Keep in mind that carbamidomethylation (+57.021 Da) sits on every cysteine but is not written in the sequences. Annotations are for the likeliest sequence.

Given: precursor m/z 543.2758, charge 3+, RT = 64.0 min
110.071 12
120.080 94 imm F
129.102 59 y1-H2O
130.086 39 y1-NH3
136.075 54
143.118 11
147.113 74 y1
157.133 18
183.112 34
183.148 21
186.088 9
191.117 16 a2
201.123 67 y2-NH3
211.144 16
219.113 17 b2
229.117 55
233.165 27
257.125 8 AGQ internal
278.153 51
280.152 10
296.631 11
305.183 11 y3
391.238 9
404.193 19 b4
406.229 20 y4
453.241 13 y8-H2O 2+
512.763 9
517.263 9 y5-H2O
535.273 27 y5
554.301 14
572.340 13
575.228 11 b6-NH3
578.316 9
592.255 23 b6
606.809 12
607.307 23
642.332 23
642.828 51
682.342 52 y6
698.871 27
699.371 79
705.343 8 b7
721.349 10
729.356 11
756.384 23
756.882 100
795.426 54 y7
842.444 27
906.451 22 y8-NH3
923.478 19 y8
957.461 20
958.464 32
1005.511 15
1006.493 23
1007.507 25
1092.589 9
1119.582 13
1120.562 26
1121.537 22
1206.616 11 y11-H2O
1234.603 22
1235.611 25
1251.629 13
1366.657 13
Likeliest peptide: FAGQMGIQLFETSAK
Posterior probability: 99%
Other possibilities: none in contention
Chemical formula: C73H114N18O22S
Calculated monoisotopic mass: 1626.8076 Da
Intensity explained: 39%
Cleavages seen: 10 of 14
From protein: Ras-related protein Rab-35 (RAB35, Q15286)
Stretches of unproven order: F1-A2, G3-Q4, M5-G6, S13-A14

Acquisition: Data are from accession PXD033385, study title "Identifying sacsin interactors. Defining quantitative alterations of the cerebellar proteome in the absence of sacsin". The study's record names Homo sapiens and Mus musculus. Conditions of this sample: strain: C57BL/6; material: cerebellum; genotype: wild type; extract: whole tissue lysate (8 M urea); method: Orbitrap Exploris 480. Protease for the digest: trypsin. Spectra were acquired by HCD fragmentation.